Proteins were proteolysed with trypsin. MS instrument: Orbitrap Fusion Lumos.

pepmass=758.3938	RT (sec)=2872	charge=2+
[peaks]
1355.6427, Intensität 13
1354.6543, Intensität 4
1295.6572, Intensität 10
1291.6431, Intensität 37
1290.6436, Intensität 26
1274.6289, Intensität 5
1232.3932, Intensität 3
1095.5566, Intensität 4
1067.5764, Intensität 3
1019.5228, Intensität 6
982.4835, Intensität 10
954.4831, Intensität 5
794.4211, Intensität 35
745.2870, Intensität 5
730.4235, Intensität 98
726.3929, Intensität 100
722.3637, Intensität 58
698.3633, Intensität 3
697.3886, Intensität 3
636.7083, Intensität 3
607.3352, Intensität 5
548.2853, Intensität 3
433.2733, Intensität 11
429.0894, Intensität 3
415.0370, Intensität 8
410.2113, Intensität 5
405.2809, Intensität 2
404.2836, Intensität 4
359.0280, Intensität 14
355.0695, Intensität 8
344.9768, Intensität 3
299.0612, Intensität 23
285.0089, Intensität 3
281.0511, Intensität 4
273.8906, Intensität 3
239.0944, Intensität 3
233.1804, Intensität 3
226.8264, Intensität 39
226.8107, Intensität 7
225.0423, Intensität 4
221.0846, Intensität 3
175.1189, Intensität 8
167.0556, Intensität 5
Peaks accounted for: 175.1189 y1, 794.4211 y6, 433.2733 b1, 607.3352 b3, 722.3637 b4, 982.4835 b6, 1095.5566 b7, 730.4235 y6-CH4SO, 405.2809 a1, 954.4831 a6, 726.3929 precursor-CH4SO^2
Hits:
1. (tmtpro)-QSSDPYIM(ox)VR | 0.99
Mods: a TMTpro tag on the N-terminus and oxidation on M8
Matched intensity: 56%
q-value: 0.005
Order taken from the database: P5-Y6, M8-V9